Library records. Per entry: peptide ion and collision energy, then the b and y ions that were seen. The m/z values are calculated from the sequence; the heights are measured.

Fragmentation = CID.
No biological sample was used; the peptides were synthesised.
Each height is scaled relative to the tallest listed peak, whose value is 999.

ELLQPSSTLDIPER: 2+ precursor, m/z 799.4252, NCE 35
243.1339 20 b2
304.1616 3 y2
356.2180 33 b3
401.2143 304 y3
422.2322 1 y7^2
484.2766 113 b4
509.2642 1 y9^2
514.2984 85 y4
557.7906 51 y10^2
581.3293 7 b5
621.8199 68 y11^2
629.3253 47 y5
668.3614 10 b6
678.3619 55 y12^2
742.4094 33 y6
755.3934 13 b7
843.4570 35 y7
856.4411 11 b8
930.4891 27 y8
969.5251 18 b9
1017.5211 23 y9
1084.5521 56 b10
1114.5739 999 y10
1197.6361 220 b11
1242.6324 56 y11
1294.6890 1 b12
1355.7166 8 y12
1423.7314 5 b13
1468.8005 1 y13

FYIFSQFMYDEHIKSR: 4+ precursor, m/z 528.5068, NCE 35
168.4482 6 y4^3
175.1190 46 y1
214.1345 16 y5^3
252.1686 12 y4^2
257.1487 16 y6^3
262.1510 27 y2
295.4910 19 y7^3
311.1390 166 b2
320.6981 32 y5^2
385.2194 214 y6^2
390.2459 93 y3
393.5256 317 y9^3
424.2231 106 b3
442.5484 279 y10^3
442.7329 279 y7^2
485.2346 169 y11^3
503.3300 183 y4
514.2453 118 y12^3
524.2645 114 y8^2
563.2681 240 y13^3
571.2915 128 b4
589.7848 840 y9^2
600.9628 999 y14^3
617.2921 29 b14^3
640.3889 66 y5
646.3028 43 b15^3
655.3172 78 y15^3
658.3235 85 b5
663.3190 703 y10^2
727.3483 72 y11^2
769.4315 46 y6
770.8643 62 y12^2
786.3821 239 b6
844.3985 37 y13^2
861.3871 12 b13^2
884.4584 18 y7
925.4346 6 b14^2
933.4505 149 b7
968.9506 4 b15^2
982.4722 84 y15^2
1047.5217 10 y8
1064.4910 21 b8
1227.5543 1 b9

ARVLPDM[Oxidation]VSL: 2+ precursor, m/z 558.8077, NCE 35
219.1339 173 y2
228.1455 14 b2
269.1790 1 b5^2
318.2024 30 y3
327.2139 16 b3
400.2102 38 b7^2
440.2980 766 b4
449.7444 237 b8^2
465.2378 15 y4
493.2604 999 b9^2
523.2892 3 y9^2
537.3508 19 b5
580.2647 7 y5
652.3777 18 b6
677.3174 648 y6
790.4015 17 y7
799.4131 111 b7
889.4699 16 y8
898.4815 415 b8
985.5135 57 b9

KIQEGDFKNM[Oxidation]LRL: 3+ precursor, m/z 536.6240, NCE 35
185.6261 1 b3^2
201.1472 3 y3^2
242.1863 34 b2
250.1474 1 b4^2
274.6649 1 y4^2
288.2030 33 y2
331.6863 36 y5^2
336.1716 3 b6^2
370.2449 20 b3
395.7338 93 y6^2
401.2871 69 y3
409.7058 3 b7^2
473.7533 20 b8^2
499.2875 327 b4
526.7815 5 y8^2
548.3225 55 y4
555.2922 158 y9^2
604.2924 9 b10^2
619.8135 78 y10^2
660.8345 5 b11^2
662.3654 430 y5
671.3359 999 b6
683.8428 422 y11^2
738.8850 22 b12^2
740.3848 858 y12^2
790.4604 27 y6
818.4043 95 b7
937.5288 20 y7
946.4993 44 b8
1052.5558 2 y8
1060.5422 1 b9
1109.5771 10 y9
1207.5776 1 b10
1238.6198 7 y10
1366.6783 1 y11

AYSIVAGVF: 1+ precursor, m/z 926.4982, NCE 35
265.1547 1 y2
322.1397 3 b3
322.1761 3 y3
393.2133 4 y4
435.2238 10 b4
492.2816 31 y5
534.2922 52 b5
605.3293 84 b6
605.3657 84 y6
662.3508 186 b7
692.3978 13 y7
761.4192 999 b8
855.4611 1 y8

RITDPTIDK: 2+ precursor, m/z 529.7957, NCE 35
147.1128 1 y1
238.6394 1 y4^2
243.6372 1 b4^2
287.1658 1 y5^2
342.6874 4 b6^2
344.6792 1 y6^2
371.2401 13 b3
375.2238 55 y3
395.2031 2 y7^2
451.7451 3 y8^2
456.7429 5 b8^2
486.2671 999 b4
573.3243 939 y5
583.3198 10 b5
684.3675 96 b6
688.3512 5 y6
789.3989 9 y7
797.4516 177 b7
902.4829 13 y8
912.4785 171 b8

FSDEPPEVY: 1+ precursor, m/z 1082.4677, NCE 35
350.1347 1 b3
410.1922 1 y3
479.1772 3 b4
507.2449 36 y4
576.2300 28 b5
604.2977 999 y5
673.2828 17 b6
733.3403 27 y6
802.3254 199 b7
848.3672 13 y7
901.3938 866 b8
935.3993 5 y8

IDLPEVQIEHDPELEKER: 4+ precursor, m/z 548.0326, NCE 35
175.1190 12 y1
187.7712 1 y4^3
216.6319 2 y3^2
225.4659 1 y5^3
229.1183 284 b2
281.1532 1 y4^2
304.1616 4 y2
337.6952 27 y5^2
339.1733 4 y8^3
342.2024 217 b3
384.8596 10 y9^3
402.2165 4 y6^2
432.2565 20 y3
439.2551 9 b4
450.7429 441 y7^2
465.5685 38 y11^3
508.2547 54 y12^3
508.2564 54 y8^2
561.2991 9 y4
568.2977 15 b5
576.7858 59 y9^2
587.8088 7 b10^2
641.3071 45 y10^2
645.3223 42 b11^2
667.3661 11 b6
672.3371 21 b17^3
674.3832 18 y5
692.6796 999 y17^3
693.8486 534 b12^2
697.8492 72 y11^2
758.3699 21 b13^2
761.8784 43 y12^2
795.4247 14 b7
803.4258 3 y6
811.4127 56 y13^2
814.9119 2 b14^2
875.9340 22 y14^2
879.4332 4 b15^2
900.4785 20 y7
908.5088 3 b8
924.4603 77 y15^2
943.4807 2 b16^2
1015.5055 3 y8
1037.5514 3 b9
1038.5159 1 y17^2
1174.6102 1 b10
1289.6372 1 b11